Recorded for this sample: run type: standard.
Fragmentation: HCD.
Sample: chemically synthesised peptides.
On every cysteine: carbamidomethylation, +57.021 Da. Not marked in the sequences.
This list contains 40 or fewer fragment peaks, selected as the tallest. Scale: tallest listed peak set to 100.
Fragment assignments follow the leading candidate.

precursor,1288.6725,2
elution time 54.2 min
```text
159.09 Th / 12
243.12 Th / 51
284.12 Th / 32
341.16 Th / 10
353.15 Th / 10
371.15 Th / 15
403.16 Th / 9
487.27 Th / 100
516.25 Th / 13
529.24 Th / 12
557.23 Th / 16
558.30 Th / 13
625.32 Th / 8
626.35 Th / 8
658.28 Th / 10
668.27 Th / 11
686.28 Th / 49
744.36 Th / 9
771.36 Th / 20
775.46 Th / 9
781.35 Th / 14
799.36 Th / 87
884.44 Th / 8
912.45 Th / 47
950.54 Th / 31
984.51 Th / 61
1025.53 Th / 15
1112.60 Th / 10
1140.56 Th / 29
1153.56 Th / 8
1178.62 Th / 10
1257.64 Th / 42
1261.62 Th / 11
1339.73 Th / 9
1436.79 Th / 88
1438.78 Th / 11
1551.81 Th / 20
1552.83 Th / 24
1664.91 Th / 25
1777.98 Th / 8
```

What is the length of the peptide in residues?
Its length is 23 residues.

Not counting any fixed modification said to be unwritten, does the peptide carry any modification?
No, none to report.

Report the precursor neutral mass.
Mass (neutral) 2575.330 Da, computed as (m/z − 1.00728) × 2.

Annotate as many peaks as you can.
487.27 y4; 558.30 y5; 984.51 y9; 1112.60 y10; 1339.73 y12; 1436.79 y13; 1551.81 y14; 1664.91 y15; 1777.98 y16; 284.12 b3; 371.15 b4; 557.23 b5; 686.28 b6; 799.36 b7; 912.45 b8; 1025.53 b9; 1140.56 b10; 353.15 b4-H2O; 668.27 b6-H2O; 781.35 b7-H2O; 529.24 a5; 658.28 a6; 771.36 a7; 341.16 int. PGW; 403.16 int. SWE; 516.25 int. SWEL; 159.09 imm. W

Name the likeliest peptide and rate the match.
PADSWELIIDPNLKPSELAPGWK
Probability: 0.99

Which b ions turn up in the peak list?
b3, b4, b5, b6, b7, b8, b9 and b10.

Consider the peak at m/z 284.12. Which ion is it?
Identity of m/z 284.12: b3 - the first 3 residues (PAD), charge 1+.